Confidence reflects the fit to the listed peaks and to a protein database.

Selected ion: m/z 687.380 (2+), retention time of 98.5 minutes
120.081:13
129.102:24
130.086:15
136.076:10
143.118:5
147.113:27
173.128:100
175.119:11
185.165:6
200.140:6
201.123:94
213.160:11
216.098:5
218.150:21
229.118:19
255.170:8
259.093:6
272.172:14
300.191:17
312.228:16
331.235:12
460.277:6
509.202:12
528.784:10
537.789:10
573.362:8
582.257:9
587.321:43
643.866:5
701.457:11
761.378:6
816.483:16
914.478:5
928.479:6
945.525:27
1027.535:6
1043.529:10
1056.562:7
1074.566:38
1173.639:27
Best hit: SLVEEDKLELAK 99%
Mods: none
Backbone bonds with an ion: 11 of 11
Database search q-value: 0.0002
Protein: Phosphoglycerate kinase (pgk, A0A1U7JBP7)
Location: 241-252
Observed mass: 1372.745 Da
Stretches of unproven order: none
Peak assignments: 173.13 -> a(2) | 201.12 -> b(2) | 587.32 -> y(10)^2 | 1074.57 -> y(9) | 945.53 -> y(8) | 147.11 -> y(1) | 1173.64 -> y(10) | 129.10 -> y(1)-18 | 218.15 -> y(2) | 229.12 -> internal-VE | 300.19 -> b(3) | 816.48 -> y(7) | 130.09 -> y(1)-17 | 331.24 -> y(3) | 213.16 -> internal-LV | 701.46 -> y(6) | 1043.53 -> b(9) | 528.78 -> y(9)-18^2 | 537.79 -> y(9)^2 | 573.36 -> y(5) | 1056.56 -> y(9)-18 | 460.28 -> y(4) | 200.14 -> y(2)-18 | 259.09 -> internal-EE | 185.17 -> internal-LV-28 | 914.48 -> b(8) | 643.87 -> y(11)^2

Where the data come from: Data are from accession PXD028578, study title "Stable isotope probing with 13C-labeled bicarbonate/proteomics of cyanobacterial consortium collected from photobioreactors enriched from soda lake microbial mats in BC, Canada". Taxonomy: Phormidium sp. OSCR. Digestion of the proteins employed trypsin. Instrument: Q Exactive, HCD.